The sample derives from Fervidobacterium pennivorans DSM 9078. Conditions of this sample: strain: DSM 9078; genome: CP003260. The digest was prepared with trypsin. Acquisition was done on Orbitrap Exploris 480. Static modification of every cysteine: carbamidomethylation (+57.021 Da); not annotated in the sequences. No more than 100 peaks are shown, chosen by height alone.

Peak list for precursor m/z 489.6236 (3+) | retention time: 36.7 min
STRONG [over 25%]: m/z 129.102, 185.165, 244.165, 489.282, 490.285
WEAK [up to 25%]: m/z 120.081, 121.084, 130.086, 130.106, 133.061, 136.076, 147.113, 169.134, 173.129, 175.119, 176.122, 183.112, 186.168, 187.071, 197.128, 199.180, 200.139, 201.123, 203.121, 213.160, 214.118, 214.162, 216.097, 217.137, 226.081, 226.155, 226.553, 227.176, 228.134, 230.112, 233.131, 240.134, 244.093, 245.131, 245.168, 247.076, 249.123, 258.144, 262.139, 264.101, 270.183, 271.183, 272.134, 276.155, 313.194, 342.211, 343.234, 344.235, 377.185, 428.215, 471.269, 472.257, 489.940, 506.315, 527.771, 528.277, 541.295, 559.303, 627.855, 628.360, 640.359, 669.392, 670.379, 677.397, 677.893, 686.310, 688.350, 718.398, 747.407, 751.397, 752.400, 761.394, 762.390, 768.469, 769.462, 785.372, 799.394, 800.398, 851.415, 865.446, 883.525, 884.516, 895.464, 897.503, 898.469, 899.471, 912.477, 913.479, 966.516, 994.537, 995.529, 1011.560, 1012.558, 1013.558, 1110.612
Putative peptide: LVNEKGQELIVPK (confidence 99%)
Formula: C66H115N17O20; Calculated monoisotopic mass: 1465.8504 Da; Error: -1.0 ppm; Explained intensity: 39%; Cleavages seen: 8 of 12; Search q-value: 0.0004; Order taken from the database: N3-E4, G6-E8
Interpreted peaks:
m/z 147.113: y1
m/z 244.165: y2
m/z 343.234: y3
m/z 883.525: y8
m/z 506.315: y9^2+
m/z 627.855: y11^2+
m/z 677.397: y12^2+
m/z 213.160: b2
m/z 898.469: b8
m/z 129.102: y1-H2O
m/z 130.086: y1-NH3
m/z 226.155: y2-H2O
m/z 185.165: a2
m/z 428.215: internal GQEL
m/z 130.106: y1-H2O isotope
m/z 186.168: a2 isotope
m/z 214.162: b2 isotope
m/z 245.168: y2 isotope
m/z 344.235: y3 isotope
m/z 628.360: y11^2+ isotope
m/z 677.893: y12^2+ isotope
m/z 899.471: b8 isotope